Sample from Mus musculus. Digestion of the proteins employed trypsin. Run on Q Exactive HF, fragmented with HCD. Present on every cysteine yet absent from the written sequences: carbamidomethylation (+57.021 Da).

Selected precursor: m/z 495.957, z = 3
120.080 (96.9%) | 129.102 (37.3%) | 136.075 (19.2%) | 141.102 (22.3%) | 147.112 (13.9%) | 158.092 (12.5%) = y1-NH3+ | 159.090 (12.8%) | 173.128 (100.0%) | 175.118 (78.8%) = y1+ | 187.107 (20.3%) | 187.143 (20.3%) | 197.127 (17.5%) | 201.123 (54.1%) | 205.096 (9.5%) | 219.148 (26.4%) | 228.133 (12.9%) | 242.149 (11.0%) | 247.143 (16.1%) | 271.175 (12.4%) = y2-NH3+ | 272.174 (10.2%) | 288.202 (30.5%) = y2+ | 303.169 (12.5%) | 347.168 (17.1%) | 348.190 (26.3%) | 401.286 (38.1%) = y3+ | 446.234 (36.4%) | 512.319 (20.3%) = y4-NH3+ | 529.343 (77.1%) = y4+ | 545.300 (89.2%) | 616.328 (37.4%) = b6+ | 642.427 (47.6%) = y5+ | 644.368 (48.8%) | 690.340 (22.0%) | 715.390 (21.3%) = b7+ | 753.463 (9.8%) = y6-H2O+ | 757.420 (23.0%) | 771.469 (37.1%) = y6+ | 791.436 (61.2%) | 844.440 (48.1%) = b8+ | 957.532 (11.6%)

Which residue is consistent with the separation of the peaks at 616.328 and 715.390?
They sit 99.062 apart, and that matches valine (V) (residue mass 99.068).

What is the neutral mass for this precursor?
1484.849 Da = 3 × (m/z − 1.00728).

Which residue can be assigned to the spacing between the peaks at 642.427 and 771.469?
Measured gap 129.042 versus residue mass 129.043: a match to glutamate (E).

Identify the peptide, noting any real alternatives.
KLSASEVEIQLIR
Match confidence: high
Likely co-fragmented peptide: SLFVVVGDR [z=2] - b2+ 201.123, y3+ 347.168, b3+ 348.190, y4+ 446.234, y5+ 545.300, y6+ 644.368, y7+ 791.436